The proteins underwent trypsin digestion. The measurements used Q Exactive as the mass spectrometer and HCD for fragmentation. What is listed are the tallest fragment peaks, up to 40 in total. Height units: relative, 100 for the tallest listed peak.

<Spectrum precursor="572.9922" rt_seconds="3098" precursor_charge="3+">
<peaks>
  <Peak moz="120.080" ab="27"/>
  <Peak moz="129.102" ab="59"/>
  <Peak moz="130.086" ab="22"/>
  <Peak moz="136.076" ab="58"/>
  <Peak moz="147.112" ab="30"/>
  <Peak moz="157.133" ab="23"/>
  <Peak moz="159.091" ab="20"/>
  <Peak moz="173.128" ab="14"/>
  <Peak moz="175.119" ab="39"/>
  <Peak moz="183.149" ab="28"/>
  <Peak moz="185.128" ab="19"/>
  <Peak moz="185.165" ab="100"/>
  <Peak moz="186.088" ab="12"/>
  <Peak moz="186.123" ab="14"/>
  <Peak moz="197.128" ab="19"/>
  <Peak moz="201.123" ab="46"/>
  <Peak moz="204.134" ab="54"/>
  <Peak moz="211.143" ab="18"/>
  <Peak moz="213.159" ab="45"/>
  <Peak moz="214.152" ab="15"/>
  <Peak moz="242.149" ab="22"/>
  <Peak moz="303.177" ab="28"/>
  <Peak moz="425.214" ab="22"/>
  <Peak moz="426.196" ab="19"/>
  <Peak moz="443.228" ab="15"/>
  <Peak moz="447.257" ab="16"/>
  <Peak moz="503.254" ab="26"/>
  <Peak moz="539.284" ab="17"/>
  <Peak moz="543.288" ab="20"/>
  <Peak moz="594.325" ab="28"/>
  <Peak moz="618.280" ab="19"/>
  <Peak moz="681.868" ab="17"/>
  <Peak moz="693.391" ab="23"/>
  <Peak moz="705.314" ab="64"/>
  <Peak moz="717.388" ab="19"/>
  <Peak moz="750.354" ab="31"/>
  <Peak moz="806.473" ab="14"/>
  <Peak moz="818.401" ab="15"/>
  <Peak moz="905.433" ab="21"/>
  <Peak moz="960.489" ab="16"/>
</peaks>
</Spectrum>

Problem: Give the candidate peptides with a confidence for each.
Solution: VLAAGGQADKIVFSGVGK
Estimated probability: 0.99
Next best: -

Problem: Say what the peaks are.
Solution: 120.080 -> immonium F, 129.102 -> y1-H2O, 130.086 -> y1-NH3, 147.112 -> y1, 185.165 -> a2, 186.088 -> int(AGG), 186.123 -> y2-H2O, 204.134 -> y2, 213.159 -> b2, 447.257 -> y5, 594.325 -> y6, 681.868 -> y14^2, 693.391 -> y7, 717.388 -> y15^2, 806.473 -> y8

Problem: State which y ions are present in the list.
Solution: y1, y2, y5, y6, y7, y8, y14 and y15.

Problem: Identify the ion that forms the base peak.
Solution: m/z: 185.165 | Ion: a2 | Description: the first 2 residues (VL), charge 1+, minus CO

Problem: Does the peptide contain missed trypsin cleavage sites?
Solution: The peptide has 1, after K10.